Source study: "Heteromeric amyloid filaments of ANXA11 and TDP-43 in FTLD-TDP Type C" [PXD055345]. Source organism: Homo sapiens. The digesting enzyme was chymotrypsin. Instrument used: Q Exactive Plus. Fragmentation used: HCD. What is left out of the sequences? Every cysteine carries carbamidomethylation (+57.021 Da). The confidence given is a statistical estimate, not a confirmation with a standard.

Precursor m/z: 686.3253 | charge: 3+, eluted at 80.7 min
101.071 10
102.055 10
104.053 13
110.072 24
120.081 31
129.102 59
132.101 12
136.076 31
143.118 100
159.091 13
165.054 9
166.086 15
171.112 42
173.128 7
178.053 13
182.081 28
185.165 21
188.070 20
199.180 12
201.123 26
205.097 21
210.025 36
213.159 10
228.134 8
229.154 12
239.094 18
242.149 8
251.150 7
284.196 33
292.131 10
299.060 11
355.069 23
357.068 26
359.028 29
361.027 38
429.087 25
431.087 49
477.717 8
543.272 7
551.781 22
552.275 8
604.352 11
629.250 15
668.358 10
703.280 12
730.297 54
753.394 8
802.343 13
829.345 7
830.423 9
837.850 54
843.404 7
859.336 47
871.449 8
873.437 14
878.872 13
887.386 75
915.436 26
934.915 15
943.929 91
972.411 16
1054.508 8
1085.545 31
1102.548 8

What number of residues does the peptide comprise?
Residue count: 17.

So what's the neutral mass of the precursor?
2055.954 Da, from (m/z − 1.00728) × 3.

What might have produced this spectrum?
GILVVRGDCDLETCRMY
Estimated confidence: 99%

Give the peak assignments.
143.118 a2
943.929 y15²⁺
887.386 y14²⁺
730.297 y5
837.850 y13²⁺
859.336 y6
171.112 b2
284.196 b3
136.076 imm Y
1085.545 b10
182.081 y1
185.165 LV-CO internal
629.250 y4
934.915 y15-H2O²⁺
878.872 y14-NH3²⁺
104.053 imm M
102.055 imm E
213.159 LV internal
543.272 b10²⁺
829.345 y13-NH3²⁺

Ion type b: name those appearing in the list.
b2, b3 and b10.

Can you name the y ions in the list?
y1, y4, y5, y6, y13, y14 and y15.